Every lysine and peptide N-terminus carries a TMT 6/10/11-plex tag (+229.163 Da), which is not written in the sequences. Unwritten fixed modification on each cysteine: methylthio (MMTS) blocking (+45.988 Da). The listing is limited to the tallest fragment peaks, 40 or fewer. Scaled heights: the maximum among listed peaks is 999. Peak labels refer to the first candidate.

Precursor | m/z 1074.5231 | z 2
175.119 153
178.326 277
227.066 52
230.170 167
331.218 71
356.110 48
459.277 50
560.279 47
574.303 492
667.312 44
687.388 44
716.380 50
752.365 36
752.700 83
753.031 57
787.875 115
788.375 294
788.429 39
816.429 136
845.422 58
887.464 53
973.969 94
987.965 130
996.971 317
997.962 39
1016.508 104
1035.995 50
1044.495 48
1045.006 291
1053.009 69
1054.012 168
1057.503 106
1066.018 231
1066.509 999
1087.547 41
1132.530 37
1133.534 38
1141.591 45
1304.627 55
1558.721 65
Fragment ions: 175.119 y1; 560.279 y4; 716.380 y5; 845.422 y6; 1132.530 y9; 787.875 y13^2; 331.218 b1; 459.277 b2; 574.303 b3; 687.388 b4; 816.429 b5; 887.464 b6; 1016.508 b7; 1087.547 b8; 1066.018 prec-NH3^2; 230.170 intact tag; 1133.534 y9+i
Call: TQDIEAEASEERQQER, near certain
Mods: only the fixed ones; Calculated mass: 2147.0294 Da; Explained intensity: 36%; Backbone bonds with an ion: 12 of 15; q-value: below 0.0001; Protein: Isoform 2 of Sarcalumenin (Srl, Q7TQ48-1); Position in protein: 434-449; Organism: Mus musculus; Observed mass: 2147.032 Da

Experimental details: The sample originates from Mus musculus. Sample details: strain: C57BL/6J; material: quadriceps muscle; extract: TiO2 phosphopeptide enrichment (acetyl-lysine flow-through); sex: male; mixed groups: young, aged, aged + Corylin, pooled reference. The peptides come from proteins digested with trypsin. The measurements were made on Orbitrap Fusion Lumos.